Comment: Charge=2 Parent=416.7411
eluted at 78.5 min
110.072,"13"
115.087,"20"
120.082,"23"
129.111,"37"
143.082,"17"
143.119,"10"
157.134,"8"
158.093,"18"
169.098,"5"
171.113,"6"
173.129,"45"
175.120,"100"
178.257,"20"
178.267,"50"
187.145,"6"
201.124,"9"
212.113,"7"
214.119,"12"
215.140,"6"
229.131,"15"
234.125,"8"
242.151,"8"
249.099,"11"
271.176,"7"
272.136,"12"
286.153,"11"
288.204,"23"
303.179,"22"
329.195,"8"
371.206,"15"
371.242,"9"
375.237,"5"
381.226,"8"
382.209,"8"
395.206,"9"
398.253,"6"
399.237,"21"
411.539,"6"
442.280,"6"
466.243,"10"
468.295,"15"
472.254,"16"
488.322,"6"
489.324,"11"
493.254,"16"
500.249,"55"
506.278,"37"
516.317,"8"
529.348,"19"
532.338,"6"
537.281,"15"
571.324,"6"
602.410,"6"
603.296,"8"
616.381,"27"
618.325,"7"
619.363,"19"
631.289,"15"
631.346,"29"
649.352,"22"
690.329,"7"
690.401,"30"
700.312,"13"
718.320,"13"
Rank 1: AAALSMLR (prob. 0.98)
Calculated mass: 831.4637 Da
From protein: Uncharacterized protein (RHE_PD00077, Q8KL06)
Organism: Rhizobium etli
Observed mass: 831.468 Da
Residues the ladder does not order: S5-M6
Marked peaks: y1 = 175.120, y4 = 506.278, y6 = 690.401, y2 = 288.204, a2 = 115.087, y5 = 619.363, y1-NH3 = 158.093, b2 = 143.082, b3 = 214.119, y7^2 = 381.226, y2-NH3 = 271.176

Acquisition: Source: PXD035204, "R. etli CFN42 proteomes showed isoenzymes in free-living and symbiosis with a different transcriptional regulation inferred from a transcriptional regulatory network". Sample: Rhizobium etli CFN 42. The sample: strain: CFN42; material: bacteroids from root nodules; setting: symbiosis with Phaseolus vulgaris; time: 18 days post-inoculation. Enzyme used for proteolysis: trypsin. MS instrument: LTQ | fragmentation: HCD.